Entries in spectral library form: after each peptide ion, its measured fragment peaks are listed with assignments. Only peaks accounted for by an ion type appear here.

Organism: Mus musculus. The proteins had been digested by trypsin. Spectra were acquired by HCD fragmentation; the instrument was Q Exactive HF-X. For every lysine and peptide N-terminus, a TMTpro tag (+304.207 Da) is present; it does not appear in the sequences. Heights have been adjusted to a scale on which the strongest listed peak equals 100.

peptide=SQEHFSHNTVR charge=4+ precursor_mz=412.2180
110.072 100 immonium H
112.088 5 immonium R-NH3
120.082 10 immonium F
158.093 5 y1-NH3
175.120 29 y1
197.104 3 int SH-CO
225.100 11 int SH
257.141 5 int HF-CO
274.189 8 y2
285.137 3 int HF
313.674 5 y5^2
357.191 4 y6^2
372.170 4 int HFS
375.237 14 y3
393.712 8 b4^2
422.214 3 y7-NH3^2
471.269 3 y4-H2O
472.254 5 y4-NH3
489.281 12 y4
510.760 3 b6^2
520.314 6 b2
626.342 3 y5
649.357 9 b3
713.372 9 y6
860.442 5 y7
Probability: 99%

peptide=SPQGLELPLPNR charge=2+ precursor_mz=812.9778
112.088 6 immonium R-NH3
158.093 7 y1-NH3
175.120 36 y1
272.137 10 y2-NH3
283.142 6 int PQG
300.157 3 int GLE
305.217 10 intact tag
364.254 18 a1
369.190 44 y3-NH3
386.217 25 y3
392.250 60 b1
396.226 7 int PQGL
525.269 13 int PQGLE
579.328 14 y5-NH3
596.355 44 y5
617.363 10 b3
638.355 14 int PQGLEL
674.386 13 b4
692.411 5 y6-NH3
709.440 67 y6
759.476 5 a5
787.470 12 b5
803.973 4 precursor-H2O^2
804.464 4 precursor-NH3^2
838.484 11 y7
888.522 5 a6
916.513 36 b6
951.569 5 y8
1001.601 4 a7
1008.589 24 y9
1029.598 23 b7
1119.623 3 y10-NH3
1136.650 5 y10
1215.690 4 y11-H2O
1216.680 7 y11-NH3
1233.702 100 y11
1239.735 6 b9
Probability: 99%

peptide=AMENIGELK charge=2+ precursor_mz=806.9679
228.135 4 int NI
244.093 3 int EN
261.091 3 int ME
300.156 3 int IGE
305.215 48 intact tag
348.257 26 a1
375.134 7 int MEN
376.252 76 b1
414.199 3 int ENIG
451.321 82 y1
479.299 8 a2
507.294 35 b2
564.406 41 y2
608.342 14 a3
636.337 48 b3
675.439 4 y3-H2O
693.449 17 y3
722.385 16 a4
732.462 4 y4-H2O
750.380 100 b4
750.469 78 y4
798.454 8 precursor-NH3^2
835.470 27 a5
863.464 50 b5
863.555 21 y5
920.486 26 b6
977.598 21 y6
1021.533 12 a7
1032.501 5 b7-NH3
1049.529 53 b7
1088.630 3 y7-H2O
1106.641 8 y7
1134.619 4 a8
1162.613 20 b8
1237.684 14 y8
Probability: 99%